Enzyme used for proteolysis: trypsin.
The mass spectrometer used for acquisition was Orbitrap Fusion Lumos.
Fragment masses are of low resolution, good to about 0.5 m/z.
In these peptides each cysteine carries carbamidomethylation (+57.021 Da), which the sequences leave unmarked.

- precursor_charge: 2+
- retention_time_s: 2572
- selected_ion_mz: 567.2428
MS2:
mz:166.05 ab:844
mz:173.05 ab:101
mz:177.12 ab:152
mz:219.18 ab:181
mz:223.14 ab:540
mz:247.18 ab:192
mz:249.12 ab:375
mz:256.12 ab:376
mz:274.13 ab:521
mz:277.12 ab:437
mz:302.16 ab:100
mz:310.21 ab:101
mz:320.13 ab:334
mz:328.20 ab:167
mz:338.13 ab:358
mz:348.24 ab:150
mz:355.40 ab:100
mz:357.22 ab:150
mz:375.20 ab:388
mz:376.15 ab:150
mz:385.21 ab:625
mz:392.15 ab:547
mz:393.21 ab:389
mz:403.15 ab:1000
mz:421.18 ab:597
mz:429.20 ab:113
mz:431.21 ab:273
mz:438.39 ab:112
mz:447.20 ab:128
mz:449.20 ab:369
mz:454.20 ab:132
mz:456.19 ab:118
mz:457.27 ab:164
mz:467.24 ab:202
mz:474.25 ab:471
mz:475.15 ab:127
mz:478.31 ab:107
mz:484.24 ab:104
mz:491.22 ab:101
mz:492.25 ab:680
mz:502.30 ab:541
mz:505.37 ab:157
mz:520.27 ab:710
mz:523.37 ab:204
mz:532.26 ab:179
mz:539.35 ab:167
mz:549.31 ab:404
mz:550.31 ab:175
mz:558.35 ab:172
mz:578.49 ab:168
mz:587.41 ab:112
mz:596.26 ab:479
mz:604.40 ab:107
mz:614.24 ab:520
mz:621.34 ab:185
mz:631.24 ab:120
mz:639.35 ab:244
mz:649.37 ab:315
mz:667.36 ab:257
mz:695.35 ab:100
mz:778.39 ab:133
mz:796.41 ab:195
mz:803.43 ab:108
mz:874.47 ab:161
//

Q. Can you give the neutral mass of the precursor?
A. 1132.471 Da = 2 × (m/z − 1.00728).

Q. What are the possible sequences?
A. DGTFVFEDGF, confident, 99%

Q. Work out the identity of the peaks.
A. y1 (166.05) | b2 (173.05) | y2 (223.14) | b3-H2O (256.12) | b3 (274.13) | y3 (338.13) | b4-H2O (403.15) | b4 (421.18) | y4 (467.24) | b5 (520.27) | p-H2O^2 (558.35) | y5 (614.24) | a6 (639.35) | b6 (667.36) | y6-H2O (695.35) | b7-H2O (778.39) | b7 (796.41)

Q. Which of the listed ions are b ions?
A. b2, b3, b4, b5, b6 and b7.

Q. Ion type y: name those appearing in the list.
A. y1, y2, y3, y4 and y5.

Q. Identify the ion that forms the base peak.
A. Identity of m/z 403.15: b4-H2O - the first 4 residues (DGTF), charge 1+ after loss of water.